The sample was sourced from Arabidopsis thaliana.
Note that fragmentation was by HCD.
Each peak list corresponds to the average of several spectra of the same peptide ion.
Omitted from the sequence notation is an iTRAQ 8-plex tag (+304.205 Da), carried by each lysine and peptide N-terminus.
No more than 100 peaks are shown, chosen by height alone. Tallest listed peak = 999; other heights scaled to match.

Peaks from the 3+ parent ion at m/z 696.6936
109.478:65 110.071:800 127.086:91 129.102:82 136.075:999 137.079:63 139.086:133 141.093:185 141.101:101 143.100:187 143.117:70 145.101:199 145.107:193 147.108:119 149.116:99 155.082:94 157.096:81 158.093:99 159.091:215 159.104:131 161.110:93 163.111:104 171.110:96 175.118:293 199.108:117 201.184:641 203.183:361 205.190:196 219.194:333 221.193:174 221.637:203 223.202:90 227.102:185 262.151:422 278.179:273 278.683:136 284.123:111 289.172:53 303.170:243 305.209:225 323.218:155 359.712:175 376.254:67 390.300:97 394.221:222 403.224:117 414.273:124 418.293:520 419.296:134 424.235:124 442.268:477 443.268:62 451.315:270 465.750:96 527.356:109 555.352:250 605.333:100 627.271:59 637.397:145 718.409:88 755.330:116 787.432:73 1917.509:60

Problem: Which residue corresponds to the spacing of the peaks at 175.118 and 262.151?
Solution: Difference 87.033, in line with serine (S) (residue mass 87.032).

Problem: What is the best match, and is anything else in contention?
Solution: HYLSLTSGGLGAYSDSR (confident)

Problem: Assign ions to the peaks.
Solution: 110.07 -> Imm-H, 136.08 -> Imm-Y, 137.08 -> Imm-Y 13C, 158.09 -> y1-NH3, 175.12 -> y1, 221.64 -> b1++, 262.15 -> y2, 303.17 -> b2++, 305.21 -> whole tag, 359.71 -> b3++, 394.22 -> b4-H2O++, 403.22 -> b4++, 414.27 -> a1, 442.27 -> b1, 443.27 -> b1 13C, 605.33 -> b2, 627.27 -> y5, 718.41 -> b3, 755.33 -> y7, 787.43 -> b4-H2O

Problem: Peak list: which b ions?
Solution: b1, b2, b3 and b4.

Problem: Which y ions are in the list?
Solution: y1, y2, y5 and y7.

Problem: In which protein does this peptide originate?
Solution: Glutamate--glyoxylate aminotransferase 1 (GGAT1, Q9LR30), residues 91 to 107; the same sequence is also encoded elsewhere (other genes: 1).